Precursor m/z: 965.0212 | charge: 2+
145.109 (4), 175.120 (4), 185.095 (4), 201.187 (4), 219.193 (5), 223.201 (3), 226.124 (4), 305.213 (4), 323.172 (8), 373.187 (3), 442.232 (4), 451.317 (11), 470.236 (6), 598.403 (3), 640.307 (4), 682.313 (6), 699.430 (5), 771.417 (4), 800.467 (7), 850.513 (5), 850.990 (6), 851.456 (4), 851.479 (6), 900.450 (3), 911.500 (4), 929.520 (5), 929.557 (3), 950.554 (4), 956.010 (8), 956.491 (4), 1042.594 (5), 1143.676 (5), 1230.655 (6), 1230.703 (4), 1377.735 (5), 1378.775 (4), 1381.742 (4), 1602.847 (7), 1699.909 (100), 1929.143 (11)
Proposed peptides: {"QTPPQFSTIETTFK(+304.21)": "high, 99%"}
PTMs: an iTRAQ 8-plex tag on K14; Theoretical neutral mass: 1928.0198 Da; Mass error: +4.2 ppm; Intensity explained: 66%; Bonds covered: 10 of 13; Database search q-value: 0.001; Source protein: Agglutinin (Ahy_B09g099017, A0A444XSM6); Location: 91-104; Organism: Arachis hypogaea; Stretches of unproven order: Q1-T2, P4-Q5, T12-F13
Assigned peaks: 451.32 -> y1 +K(+304.21), 699.43 -> y3 +TF, 800.47 -> y4 +T, 929.52 -> y5 +E, 1042.59 -> y6 +I, 1143.68 -> y7 +T, 1230.70 -> y8 +S, 1377.74 -> y9 +F, 1602.85 -> y11 +PQ, 1699.91 -> y12 +P, 911.50 -> y5-18, 682.31 -> b6-17, 956.01 -> precursor-18^2, 956.49 -> precursor-17^2, 323.17 -> PPQ internal, 373.19 -> PQF internal, 470.24 -> PPQF internal, 305.21 -> intact tag

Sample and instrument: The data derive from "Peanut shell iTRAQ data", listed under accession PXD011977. Origin (species): Arachis hypogaea. Conditions of this sample: run type: fraction series; material: shell; extract: high-pH reversed-phase peptide fraction; itraq channels: mixed treatment conditions. Digest: trypsin. Analysis was carried out on TripleTOF 5600.